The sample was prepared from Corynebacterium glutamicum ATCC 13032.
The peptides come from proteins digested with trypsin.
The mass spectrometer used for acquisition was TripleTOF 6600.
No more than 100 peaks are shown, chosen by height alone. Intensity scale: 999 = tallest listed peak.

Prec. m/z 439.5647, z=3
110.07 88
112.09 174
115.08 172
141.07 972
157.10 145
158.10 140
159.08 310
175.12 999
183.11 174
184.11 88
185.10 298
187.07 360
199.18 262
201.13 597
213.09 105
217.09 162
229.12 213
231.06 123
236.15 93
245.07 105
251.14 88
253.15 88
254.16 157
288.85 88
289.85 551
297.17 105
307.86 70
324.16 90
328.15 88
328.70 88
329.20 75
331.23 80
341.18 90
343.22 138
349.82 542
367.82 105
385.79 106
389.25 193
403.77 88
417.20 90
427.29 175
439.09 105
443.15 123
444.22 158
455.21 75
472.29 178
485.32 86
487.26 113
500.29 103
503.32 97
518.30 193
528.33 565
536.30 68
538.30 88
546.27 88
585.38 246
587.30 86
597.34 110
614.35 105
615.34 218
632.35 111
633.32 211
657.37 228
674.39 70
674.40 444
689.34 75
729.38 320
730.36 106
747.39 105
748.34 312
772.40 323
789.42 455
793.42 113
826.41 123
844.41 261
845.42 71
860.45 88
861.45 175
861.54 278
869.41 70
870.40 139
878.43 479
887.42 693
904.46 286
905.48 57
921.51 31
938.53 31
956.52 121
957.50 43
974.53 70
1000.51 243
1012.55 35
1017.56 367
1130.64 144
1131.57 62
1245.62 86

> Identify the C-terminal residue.
That is arginine (R).

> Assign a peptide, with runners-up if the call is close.
ADLLDDETLRR (secure, 99%)

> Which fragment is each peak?
112.09 (immonium R-NH3), 175.12 (y1), 187.07 (b2), 328.70 (y5-H2O(2+)), 329.20 (y5-H2O(2+) iso1), 427.29 (y3-NH3), 444.22 (y7-NH3(2+)), 500.29 (internal ETLR), 528.33 (y4-NH3), 657.37 (y5-NH3), 674.39 (y5), 772.40 (y6-NH3), 789.42 (y6), 887.42 (y7-NH3), 904.46 (y7), 1000.51 (y8-NH3), 1017.56 (y8), 1130.64 (y9), 1245.62 (y10)

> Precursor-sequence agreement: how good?
Since the calculated m/z is 439.5650, the error works out to -0.7 ppm.

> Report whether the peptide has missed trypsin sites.
1, located after R10.

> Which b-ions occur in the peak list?
b2.